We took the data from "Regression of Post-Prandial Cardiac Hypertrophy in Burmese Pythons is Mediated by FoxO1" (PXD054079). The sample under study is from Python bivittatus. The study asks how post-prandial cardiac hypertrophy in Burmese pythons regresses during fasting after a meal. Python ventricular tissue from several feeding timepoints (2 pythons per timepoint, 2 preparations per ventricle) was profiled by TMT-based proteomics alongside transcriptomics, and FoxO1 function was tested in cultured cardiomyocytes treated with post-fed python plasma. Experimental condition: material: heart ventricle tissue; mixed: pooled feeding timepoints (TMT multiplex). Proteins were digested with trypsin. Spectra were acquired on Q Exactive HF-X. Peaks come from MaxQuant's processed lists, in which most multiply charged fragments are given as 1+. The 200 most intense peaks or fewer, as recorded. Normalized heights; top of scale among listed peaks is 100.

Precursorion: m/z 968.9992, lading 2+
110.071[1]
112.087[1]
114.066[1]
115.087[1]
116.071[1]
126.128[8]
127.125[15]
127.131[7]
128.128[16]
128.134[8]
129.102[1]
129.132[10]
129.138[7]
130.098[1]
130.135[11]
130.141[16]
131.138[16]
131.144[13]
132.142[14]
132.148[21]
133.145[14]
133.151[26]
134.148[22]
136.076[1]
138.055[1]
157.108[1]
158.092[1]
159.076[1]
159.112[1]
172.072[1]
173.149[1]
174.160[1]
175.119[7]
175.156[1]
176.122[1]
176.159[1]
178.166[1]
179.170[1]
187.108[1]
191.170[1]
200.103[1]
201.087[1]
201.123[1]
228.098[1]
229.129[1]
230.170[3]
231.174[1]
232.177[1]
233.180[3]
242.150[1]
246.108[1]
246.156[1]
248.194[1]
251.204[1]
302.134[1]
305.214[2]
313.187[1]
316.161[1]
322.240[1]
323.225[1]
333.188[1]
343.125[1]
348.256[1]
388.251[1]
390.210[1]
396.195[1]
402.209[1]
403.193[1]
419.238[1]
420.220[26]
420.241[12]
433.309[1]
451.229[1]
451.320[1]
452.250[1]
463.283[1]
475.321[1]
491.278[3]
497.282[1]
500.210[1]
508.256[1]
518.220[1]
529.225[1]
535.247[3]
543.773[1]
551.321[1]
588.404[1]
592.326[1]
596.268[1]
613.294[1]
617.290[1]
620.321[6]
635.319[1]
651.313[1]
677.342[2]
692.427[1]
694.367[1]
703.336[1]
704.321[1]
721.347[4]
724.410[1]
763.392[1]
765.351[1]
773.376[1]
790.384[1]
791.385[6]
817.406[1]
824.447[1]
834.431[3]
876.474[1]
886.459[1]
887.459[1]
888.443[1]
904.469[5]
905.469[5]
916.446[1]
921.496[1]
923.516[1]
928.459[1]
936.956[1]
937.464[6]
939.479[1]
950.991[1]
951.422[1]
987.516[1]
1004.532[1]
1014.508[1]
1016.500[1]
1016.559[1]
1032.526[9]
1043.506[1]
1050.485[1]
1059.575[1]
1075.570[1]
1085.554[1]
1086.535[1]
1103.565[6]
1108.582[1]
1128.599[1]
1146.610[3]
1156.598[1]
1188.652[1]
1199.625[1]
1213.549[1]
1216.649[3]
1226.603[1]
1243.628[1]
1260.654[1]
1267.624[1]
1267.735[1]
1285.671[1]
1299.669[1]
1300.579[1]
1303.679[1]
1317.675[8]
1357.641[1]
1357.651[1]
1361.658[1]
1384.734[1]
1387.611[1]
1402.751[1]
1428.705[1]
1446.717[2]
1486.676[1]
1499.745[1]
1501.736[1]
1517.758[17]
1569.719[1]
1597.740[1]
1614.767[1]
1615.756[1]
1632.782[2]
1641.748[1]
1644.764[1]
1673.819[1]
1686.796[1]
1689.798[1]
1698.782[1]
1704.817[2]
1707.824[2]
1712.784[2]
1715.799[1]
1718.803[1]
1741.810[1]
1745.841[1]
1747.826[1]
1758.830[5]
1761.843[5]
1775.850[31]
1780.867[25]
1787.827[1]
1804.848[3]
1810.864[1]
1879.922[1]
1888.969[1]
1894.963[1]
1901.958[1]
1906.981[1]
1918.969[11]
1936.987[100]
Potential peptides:
1. (tmtpro)-DAEGNLQALSVDSSAR, probability 0.99
Mods: a TMTpro tag on the N-terminus | Molecular formula: C73[13C]7H134N22[15N]2O31 | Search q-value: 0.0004 | Protein match: Tenascin-X (TNXB, A0A9F5JBY9) | Location: 697-712 | Measured neutral mass: 1935.984 Da | Order not shown by the fragments: none
Assigned peaks: R-NH3 immonium 112.087, reporter 126.128, reporter 127.125, reporter 127.131, reporter 128.128, reporter 128.134, reporter 129.132, reporter 129.138, reporter 130.135, reporter 130.141, reporter 131.138, reporter 131.144, reporter 132.142, reporter 132.148, reporter 133.145, reporter 133.151, reporter 134.148, y1-H2O 157.108, y1-NH3 158.092, y1 175.119, y1+i 176.122, int. SSA-H2O 228.098, y2-NH3 229.129, int. SSA 246.108, y2 246.156, int. SVD 302.134, whole tag 305.214, int. LQA 313.187, y3-NH3 316.161, y3 333.188, y4-H2O 402.209, y4-NH3 403.193, y4 420.220, b1 420.241, a2 463.283, b2 491.278, y5-NH3 518.220, y5 535.247, a3 592.326, y6-NH3 617.290, b3 620.321, b4 677.342, y7-H2O 703.336, y7-NH3 704.321, y7 721.347, a5 763.392, b5-H2O 773.376, b5 791.385, y8-NH3 817.406, y8 834.431, a6 876.474, b6-H2O 886.459, y9-NH3 888.443, b6 904.469, b6+i 905.469, a7 1004.532, b7-H2O 1014.508, y10-NH3 1016.500, b7 1032.526, a8 1075.570, b8-H2O 1085.554, b8-NH3 1086.535, b8 1103.565, y11-H2O 1128.599, y11 1146.610, a9 1188.652, b9-NH3 1199.625, b9 1216.649, y12-NH3 1243.628, y12 1260.654, b10-H2O 1285.671, y13-H2O 1299.669, b10 1303.679, y13 1317.675, b11-H2O 1384.734, b11 1402.751, y14-H2O 1428.705, y14 1446.717, b14-H2O 1673.819, b15-NH3 1745.841, precursor 1936.987